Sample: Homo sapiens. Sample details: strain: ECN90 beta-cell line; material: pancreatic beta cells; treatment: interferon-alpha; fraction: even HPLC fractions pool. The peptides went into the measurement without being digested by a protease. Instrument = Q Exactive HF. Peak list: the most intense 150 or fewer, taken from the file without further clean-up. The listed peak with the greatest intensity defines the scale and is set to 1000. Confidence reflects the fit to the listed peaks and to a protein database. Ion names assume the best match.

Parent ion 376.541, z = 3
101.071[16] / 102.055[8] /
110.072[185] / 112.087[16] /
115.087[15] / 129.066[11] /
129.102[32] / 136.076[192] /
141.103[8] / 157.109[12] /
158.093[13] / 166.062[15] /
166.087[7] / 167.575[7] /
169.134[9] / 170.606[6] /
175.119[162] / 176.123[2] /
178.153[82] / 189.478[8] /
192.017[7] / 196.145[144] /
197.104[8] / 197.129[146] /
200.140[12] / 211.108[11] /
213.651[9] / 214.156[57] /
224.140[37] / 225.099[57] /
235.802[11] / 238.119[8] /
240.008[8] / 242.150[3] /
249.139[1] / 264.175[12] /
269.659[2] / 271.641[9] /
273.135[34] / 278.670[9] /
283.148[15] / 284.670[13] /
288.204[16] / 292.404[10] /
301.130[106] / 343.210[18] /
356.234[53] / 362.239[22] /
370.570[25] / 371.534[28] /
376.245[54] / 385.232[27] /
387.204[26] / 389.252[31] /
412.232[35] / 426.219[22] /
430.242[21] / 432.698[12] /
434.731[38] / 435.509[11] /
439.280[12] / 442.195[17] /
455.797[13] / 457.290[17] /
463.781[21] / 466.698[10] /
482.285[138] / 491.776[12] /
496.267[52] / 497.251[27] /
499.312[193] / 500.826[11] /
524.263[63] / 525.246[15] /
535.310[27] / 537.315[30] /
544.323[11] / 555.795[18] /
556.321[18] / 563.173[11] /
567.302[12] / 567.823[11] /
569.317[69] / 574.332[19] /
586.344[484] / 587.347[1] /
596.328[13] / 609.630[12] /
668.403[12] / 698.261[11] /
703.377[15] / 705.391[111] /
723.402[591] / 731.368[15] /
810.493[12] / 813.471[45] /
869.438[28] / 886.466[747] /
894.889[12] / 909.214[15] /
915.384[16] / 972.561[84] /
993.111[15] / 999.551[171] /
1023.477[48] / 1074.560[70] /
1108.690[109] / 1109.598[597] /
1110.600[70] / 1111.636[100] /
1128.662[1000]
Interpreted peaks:
101.071  a1
110.072  Imm-H
112.087  Imm-R-NH3
136.076  Imm-Y
157.109  y1-H2O
158.093  y1-NH3
175.119  y1
176.123  y1+i
197.104  internal HS-CO
214.156  a2
224.140  b2-H2O
225.099  internal HS
242.150  b2
271.641  b4²⁺
273.135  internal YH-CO
284.670  y5-H2O²⁺
301.130  internal YH
385.232  y3-NH3
387.204  b3-H2O
412.232  internal SPAR
434.731  y7-H2O²⁺
482.285  y4-NH3
499.312  y4
524.263  b4-H2O
525.246  b4-NH3
569.317  y5-NH3
586.344  y5
587.347  y5+i
705.391  y6-H2O
723.402  y6
869.438  y7-NH3
886.466  y7
999.551  y8
Best match: QLYHSPARR
Probability correct: 0.99
Molecular formula: C49H78N18O13
Explained intensity: 51%
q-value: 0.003
Source protein: ELAV-like protein 1 (ELAVL1, Q15717)
Location: 198-206
Organism: Homo sapiens
Measured neutral mass: 1126.601 Da
Residues the ladder does not order: P6-R8
Likely co-fragmented peptide: RLREGQTLR/3 at m/z 376.89, with y2 288.204, y3 389.252, y5 574.332, y6 703.377, y8 972.561